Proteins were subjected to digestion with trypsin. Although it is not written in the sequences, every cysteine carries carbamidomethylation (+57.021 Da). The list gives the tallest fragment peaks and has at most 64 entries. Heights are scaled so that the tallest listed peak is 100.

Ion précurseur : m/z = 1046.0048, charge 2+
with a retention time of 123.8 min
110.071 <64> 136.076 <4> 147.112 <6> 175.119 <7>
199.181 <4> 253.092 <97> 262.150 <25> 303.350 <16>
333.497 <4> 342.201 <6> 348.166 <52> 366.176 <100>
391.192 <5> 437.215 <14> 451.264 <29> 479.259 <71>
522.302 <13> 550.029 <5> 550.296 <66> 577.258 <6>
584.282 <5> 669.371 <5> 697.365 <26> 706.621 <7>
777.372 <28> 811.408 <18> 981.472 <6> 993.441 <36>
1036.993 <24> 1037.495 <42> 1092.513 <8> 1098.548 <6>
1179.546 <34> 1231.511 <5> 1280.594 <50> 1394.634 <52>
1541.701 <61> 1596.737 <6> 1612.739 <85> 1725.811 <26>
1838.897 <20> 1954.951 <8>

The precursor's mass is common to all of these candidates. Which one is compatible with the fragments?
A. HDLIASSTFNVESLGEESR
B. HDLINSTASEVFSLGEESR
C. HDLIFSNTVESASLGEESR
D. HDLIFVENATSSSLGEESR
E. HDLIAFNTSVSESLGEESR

E, that is, HDLIAFNTSVSESLGEESR.

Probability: 99%
Matched peaks:
- 366.176: b3
- 253.092: b2
- 1612.739: y15
- 479.259: b4
- 550.296: b5
- 110.071: Imm-H
- 1541.701: y14
- 348.166: b3-H2O
- 1394.634: y13
- 1280.594: y12
- 1037.495: p-NH3++
- 993.441: y9
- 1179.546: y11
- 451.264: a4
- 777.372: y7
- 1725.811: y16
- 697.365: b6
- 262.150: y2
- 1036.993: p-H2O++
- 1838.897: y17
- 811.408: b7
- 522.302: a5
- 1092.513: y10
- 175.119: y1
- 577.258: y5
- 342.201: int DLI
- 981.472: b9-H2O
- 1098.548: b10
- 669.371: a6
- 391.192: y3